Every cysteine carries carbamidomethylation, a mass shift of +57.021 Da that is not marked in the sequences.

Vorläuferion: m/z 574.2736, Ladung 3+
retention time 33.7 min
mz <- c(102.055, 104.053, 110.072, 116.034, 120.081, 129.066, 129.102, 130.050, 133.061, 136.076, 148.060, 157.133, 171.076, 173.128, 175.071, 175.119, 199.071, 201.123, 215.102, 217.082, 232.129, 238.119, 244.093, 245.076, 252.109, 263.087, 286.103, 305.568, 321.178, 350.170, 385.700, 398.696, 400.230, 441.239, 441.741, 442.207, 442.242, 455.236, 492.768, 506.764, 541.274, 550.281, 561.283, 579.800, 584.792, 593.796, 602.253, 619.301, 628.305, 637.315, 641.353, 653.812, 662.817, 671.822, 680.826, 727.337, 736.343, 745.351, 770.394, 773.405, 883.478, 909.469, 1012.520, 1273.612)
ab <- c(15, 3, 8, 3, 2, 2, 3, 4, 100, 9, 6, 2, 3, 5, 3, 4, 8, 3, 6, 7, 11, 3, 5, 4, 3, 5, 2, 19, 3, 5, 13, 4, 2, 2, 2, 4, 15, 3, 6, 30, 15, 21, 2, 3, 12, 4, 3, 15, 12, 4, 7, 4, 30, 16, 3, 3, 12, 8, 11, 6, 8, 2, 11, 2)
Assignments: 133.061 is y1 +N, 232.129 is y2 +V, 641.353 is b5, 321.178 is b5²⁺, 770.394 is b6 +E, 385.700 is b6²⁺, 883.478 is b7 +L, 442.242 is b7²⁺, 1012.520 is b8 +E, 506.764 is b8²⁺, 550.281 is b9²⁺ +S, 593.796 is b10²⁺ +S, 1273.612 is b11 +S, 637.315 is b11²⁺, 680.826 is b12²⁺ +S, 745.351 is b13²⁺ +E, 116.034 is y1-NH3, 215.102 is y2-NH3, 400.230 is b3-NH3, 541.274 is b9-H2O²⁺, 584.792 is b10-H2O²⁺, 628.305 is b11-H2O²⁺, 671.822 is b12-H2O²⁺, 736.343 is b13-H2O²⁺, 173.128 is internal IS-CO, 175.071 is internal SS, 199.071 is internal ES-H2O, 201.123 is internal IS, 217.082 is internal ES, 102.055 is imm E, 110.072 is imm H, 120.081 is imm F
Possible peptides:
* FRISHELESSSSEVN (prob. 0.99)
Modifications: none; Chemical formula: C72H113N21O28; Monoisotopic mass: 1719.8064 Da; Bond coverage: 10 of 14; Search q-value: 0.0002; Protein's organism: Mus musculus; Order not fixed by the main ion series: F1-H5

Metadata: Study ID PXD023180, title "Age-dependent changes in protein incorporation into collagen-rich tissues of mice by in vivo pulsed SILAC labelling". In terms of species, the sample is from Mus musculus. The sample: treatment: pulsed SILAC heavy lysine diet. Protease: trypsin. The method of fragmentation was HCD.